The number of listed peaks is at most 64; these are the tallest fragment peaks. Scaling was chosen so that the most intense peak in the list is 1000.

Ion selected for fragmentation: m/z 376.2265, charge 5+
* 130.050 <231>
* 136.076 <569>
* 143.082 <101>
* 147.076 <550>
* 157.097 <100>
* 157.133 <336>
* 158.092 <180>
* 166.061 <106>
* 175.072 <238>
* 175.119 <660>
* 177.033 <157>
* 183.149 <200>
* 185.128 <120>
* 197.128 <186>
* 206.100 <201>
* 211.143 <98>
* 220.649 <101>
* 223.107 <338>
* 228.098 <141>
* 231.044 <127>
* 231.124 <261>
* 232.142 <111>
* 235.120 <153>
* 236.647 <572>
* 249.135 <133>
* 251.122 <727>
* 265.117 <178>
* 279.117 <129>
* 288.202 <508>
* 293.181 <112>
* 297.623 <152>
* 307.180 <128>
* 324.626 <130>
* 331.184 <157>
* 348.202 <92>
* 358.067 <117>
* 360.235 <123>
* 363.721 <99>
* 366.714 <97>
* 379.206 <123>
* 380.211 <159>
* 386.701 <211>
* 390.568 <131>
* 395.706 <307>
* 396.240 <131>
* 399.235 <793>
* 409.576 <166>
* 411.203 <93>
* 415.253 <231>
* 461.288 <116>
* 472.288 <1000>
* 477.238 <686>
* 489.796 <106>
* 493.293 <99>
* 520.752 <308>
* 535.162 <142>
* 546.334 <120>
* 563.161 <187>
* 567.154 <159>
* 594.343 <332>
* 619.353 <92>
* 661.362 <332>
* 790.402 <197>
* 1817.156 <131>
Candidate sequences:
1. KHPLHLLIPHGAFQIR (confidence 0.90)
Molecular formula: C89H141N27O18 | Monoisotopic mass: 1876.0948 Da | Error: +0.7 ppm | Intensity explained: 19% | Backbone bonds with an ion: 6 of 15 | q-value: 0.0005 | Order taken from the database: K1-H5, L7-H10, A12-Q14
Interpreted peaks: y1-NH3 158.092 | y1 175.119 | b2-NH3 249.135 | y2 288.202 | b5 2+ 307.180 | b6 2+ 363.721 | b10 3+ 396.240 | y3-NH3 399.235 | b11 3+ 415.253

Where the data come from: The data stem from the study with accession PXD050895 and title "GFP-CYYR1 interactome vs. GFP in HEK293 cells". organism=Homo sapiens. The study asks which proteins interact with the previously uncharacterised protein CYYR1. HEK293 cells were transfected with GFP-CYYR1 or GFP alone, and lysates were purified on GFP-Trap resin and compared by label-free quantitative proteomics, with five biological replicates per condition. Sample conditions: strain: HEK293; material: cell lysate; extract: GFP-Trap affinity pull-down. Enzyme: trypsin. Instrument: Q Exactive HF-X, HCD.